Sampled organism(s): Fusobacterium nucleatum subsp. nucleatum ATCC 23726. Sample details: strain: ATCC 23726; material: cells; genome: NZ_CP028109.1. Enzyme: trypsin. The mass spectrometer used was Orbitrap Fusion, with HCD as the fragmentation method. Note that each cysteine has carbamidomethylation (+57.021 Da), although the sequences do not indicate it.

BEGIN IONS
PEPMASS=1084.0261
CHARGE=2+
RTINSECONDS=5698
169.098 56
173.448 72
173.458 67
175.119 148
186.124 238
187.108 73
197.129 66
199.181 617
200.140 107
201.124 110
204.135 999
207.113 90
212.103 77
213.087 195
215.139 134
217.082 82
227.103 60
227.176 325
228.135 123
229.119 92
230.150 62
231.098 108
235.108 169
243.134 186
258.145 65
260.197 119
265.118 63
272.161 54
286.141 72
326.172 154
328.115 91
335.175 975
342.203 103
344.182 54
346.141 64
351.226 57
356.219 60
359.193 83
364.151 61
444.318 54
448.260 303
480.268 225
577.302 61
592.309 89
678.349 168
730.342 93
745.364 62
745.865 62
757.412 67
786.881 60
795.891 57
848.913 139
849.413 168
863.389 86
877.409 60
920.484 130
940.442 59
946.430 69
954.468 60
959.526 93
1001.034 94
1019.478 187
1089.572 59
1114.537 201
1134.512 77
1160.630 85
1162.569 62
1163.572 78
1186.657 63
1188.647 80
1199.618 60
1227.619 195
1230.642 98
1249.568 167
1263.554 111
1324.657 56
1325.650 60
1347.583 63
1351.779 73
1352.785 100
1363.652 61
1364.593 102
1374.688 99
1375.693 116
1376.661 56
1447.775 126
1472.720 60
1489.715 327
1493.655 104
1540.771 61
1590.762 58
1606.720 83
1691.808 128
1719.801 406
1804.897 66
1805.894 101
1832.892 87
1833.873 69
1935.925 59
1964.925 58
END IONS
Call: IIEDGVTDRDIFDTEIMGK [0.90]
PTMs: none
Chemical formula: C93H151N23O34S
Precursor error: -6.4 ppm
Matched intensity: 60%
Backbone bonds with an ion: 12 of 18
Protein's organism: Fusobacterium nucleatum
Observed mass: 2166.038 Da
Fragment ions: y2-H2O 186.124, y2-NH3 187.108, a2 199.181, internal-VT 201.124, y2 204.135, internal-TE-H2O 213.087, internal-IE-CO 215.139, internal-TD 217.082, b2 227.176, internal-DI 229.119, internal-TE 231.098, internal-IE 243.134, internal-GVT 258.145, internal-TEI-H2O 326.172, y3 335.175, internal-TEI 344.182, internal-FDT-H2O 346.141, b3 356.219, internal-FDT 364.151, y4 448.260, y5 577.302, y6 678.349, b13++ 745.364, b13++ isotope 745.865, b14-H2O++ 786.881, b14++ 795.891, y15++ 848.913, y15++ isotope 849.413, y8 940.442, b10 1114.537, b11 1227.619, y11 1324.657, y11 isotope 1325.650, b12 1374.688, b12 isotope 1375.693, b13 1489.715, b14 1590.762, a15 1691.808, b15 1719.801, a16 1804.897, a16 isotope 1805.894, b16 1832.892